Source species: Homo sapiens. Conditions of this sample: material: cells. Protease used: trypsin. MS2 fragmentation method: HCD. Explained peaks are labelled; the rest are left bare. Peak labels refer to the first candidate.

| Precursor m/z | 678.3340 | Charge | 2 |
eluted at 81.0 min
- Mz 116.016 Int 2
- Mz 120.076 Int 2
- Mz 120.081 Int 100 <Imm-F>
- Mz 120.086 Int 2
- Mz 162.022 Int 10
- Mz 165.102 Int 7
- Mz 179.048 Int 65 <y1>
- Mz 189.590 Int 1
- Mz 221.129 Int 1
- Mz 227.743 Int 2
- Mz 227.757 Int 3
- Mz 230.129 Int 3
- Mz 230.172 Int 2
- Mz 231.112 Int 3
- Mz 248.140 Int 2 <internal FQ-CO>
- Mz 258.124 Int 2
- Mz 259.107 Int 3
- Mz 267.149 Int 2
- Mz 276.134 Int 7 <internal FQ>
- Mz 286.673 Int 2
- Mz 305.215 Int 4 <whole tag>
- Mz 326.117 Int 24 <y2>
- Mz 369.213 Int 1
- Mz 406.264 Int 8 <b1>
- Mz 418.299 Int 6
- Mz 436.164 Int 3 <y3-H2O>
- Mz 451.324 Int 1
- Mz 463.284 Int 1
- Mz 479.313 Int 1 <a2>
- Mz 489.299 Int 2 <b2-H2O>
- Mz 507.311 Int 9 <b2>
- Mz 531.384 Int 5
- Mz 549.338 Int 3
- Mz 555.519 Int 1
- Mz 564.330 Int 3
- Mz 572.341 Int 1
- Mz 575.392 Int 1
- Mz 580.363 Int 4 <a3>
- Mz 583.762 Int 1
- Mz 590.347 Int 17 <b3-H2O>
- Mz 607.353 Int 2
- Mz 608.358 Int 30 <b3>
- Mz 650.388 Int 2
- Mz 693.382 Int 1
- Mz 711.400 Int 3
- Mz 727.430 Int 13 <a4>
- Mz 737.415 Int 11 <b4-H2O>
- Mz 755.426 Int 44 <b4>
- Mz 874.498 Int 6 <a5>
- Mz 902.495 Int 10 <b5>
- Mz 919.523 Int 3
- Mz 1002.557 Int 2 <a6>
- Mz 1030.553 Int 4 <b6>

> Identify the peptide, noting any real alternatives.
[+304.2071]-TTTFFQFC[+57.0215]
Confidence in the match: high, 99%

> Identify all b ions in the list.
b1, b2, b3, b4, b5 and b6.

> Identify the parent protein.
ATP-dependent RNA helicase DDX18 (DDX18, Q9NVP1), residues 465 to 472.

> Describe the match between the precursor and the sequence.
The calculated m/z comes out at 678.3349, for an error of -1.3 ppm.

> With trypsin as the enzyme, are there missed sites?
None.